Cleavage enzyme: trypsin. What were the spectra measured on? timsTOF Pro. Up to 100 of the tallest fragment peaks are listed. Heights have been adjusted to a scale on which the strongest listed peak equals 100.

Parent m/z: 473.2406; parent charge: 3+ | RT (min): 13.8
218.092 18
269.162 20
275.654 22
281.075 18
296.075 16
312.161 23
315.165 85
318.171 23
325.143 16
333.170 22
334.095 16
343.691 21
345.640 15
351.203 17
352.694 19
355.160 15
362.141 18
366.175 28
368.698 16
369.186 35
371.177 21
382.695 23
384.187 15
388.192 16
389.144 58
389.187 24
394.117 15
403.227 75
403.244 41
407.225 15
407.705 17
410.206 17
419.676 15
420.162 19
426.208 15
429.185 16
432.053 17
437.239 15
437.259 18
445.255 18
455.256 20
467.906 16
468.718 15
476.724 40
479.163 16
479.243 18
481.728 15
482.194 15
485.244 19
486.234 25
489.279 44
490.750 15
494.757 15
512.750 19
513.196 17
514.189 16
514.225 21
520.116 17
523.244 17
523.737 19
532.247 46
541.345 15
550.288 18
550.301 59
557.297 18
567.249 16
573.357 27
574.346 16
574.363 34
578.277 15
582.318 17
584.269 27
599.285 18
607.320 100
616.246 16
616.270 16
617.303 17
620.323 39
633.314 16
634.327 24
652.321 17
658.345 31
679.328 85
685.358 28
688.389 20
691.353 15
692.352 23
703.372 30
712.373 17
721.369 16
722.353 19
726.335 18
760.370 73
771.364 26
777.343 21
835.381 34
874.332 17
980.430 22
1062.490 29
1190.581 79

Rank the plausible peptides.
QVKPEDNGFAQGK
Confidence: 99%
Not ruled out: none found

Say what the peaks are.
y4	403.23
y5	550.30
y5^2+	275.65
y6	607.32
y7	721.37
y10	1062.49
y11	1190.58
b5	582.32
y3-17	315.17
b11-17^2+	599.29
PEDNG internal	513.20

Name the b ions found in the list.
b5.

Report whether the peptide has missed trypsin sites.
Zero missed sites.

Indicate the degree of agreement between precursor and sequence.
Calculation gives m/z 473.2405, hence an error of +0.2 ppm.

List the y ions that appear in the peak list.
y4, y5, y6, y7, y10 and y11.